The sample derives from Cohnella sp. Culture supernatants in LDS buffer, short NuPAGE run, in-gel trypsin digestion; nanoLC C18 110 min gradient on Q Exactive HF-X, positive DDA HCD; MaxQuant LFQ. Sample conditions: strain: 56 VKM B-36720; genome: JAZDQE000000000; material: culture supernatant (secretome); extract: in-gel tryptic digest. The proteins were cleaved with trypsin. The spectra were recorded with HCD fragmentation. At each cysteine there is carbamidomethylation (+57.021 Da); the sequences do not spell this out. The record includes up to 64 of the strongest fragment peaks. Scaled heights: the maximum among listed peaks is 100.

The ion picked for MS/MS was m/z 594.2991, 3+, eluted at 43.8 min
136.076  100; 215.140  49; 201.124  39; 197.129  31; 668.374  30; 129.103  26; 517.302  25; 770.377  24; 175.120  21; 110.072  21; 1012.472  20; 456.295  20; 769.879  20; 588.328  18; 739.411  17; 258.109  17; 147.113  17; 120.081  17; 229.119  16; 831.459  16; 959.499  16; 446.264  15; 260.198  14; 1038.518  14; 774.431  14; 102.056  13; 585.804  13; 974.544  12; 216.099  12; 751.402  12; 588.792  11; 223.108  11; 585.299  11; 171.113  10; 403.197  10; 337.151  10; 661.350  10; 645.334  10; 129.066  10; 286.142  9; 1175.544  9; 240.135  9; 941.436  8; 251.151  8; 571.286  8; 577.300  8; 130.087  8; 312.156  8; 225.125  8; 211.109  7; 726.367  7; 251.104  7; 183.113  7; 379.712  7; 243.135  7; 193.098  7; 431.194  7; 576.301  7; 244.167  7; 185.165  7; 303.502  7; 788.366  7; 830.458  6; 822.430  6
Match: EISYIHSEAYAAGELK
Confidence: firm, 99%
Modified residues: none; Formula: C80H121N19O27; Error: +4.2 ppm; Intensity explained: 57%; Bond coverage: 10 of 15
Matched peaks:
| m/z | ion |
|---|---|
| 136.076 | immonium Y |
| 215.140 | a2 |
| 201.124 | IS internal |
| 129.103 | y1-H2O |
| 517.302 | y5 |
| 770.377 | y14 2+ M+1 |
| 110.072 | immonium H |
| 1012.472 | b9-H2O |
| 769.879 | y14 2+ |
| 588.328 | y6 |
| 258.109 | AGE internal |
| 147.113 | y1 |
| 446.264 | y4 |
| 260.198 | y2 |
| 1038.518 | y10 |
| 102.056 | a1 |
| 751.402 | y7 |
| 223.108 | SY-CO internal |
| 129.066 | AG internal |
| 1175.544 | b10-H2O |
| 941.436 | b8-H2O |
| 251.151 | IH internal |
| 130.087 | y1-NH3 |
| 312.156 | b3-H2O |
| 225.125 | b2-H2O |
| 726.367 | y13 2+ |
| 251.104 | SY internal |
| 183.113 | IS-H2O internal |
| 243.135 | b2 |
| 822.430 | y8 |